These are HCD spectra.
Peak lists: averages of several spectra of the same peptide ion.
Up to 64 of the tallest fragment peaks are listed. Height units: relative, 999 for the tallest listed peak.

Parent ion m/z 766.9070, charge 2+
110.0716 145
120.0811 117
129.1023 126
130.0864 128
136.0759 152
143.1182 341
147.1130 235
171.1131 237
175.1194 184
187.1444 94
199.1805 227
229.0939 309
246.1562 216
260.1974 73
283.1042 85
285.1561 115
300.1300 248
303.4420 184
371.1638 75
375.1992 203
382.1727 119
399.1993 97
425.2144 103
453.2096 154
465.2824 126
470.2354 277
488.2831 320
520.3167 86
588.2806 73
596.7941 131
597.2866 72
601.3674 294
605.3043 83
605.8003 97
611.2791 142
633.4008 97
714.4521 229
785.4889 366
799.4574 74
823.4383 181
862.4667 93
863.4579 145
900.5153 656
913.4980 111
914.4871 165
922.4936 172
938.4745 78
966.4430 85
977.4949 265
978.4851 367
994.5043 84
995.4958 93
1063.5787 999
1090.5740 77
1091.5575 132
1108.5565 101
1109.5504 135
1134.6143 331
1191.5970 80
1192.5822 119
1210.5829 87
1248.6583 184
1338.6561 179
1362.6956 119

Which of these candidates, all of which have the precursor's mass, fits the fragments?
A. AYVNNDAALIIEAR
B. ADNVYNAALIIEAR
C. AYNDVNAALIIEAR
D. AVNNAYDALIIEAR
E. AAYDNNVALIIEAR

Candidate D, AVNNAYDALIIEAR.

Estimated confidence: 0.99
Annotation:
- imm(Y), 136.08
- a2, 143.12
- b2, 171.11
- y1, 175.12
- NN internal, 229.09
- y2, 246.16
- b3, 285.16
- NNA internal, 300.13
- y3, 375.20
- b4-NH3, 382.17
- b4, 399.20
- b5-NH3, 453.21
- b5, 470.24
- y4, 488.28
- y5, 601.37
- y6, 714.45
- y7, 785.49
- y8, 900.52
- y9, 1063.58
- y10, 1134.61
- y11, 1248.66
- y12, 1362.70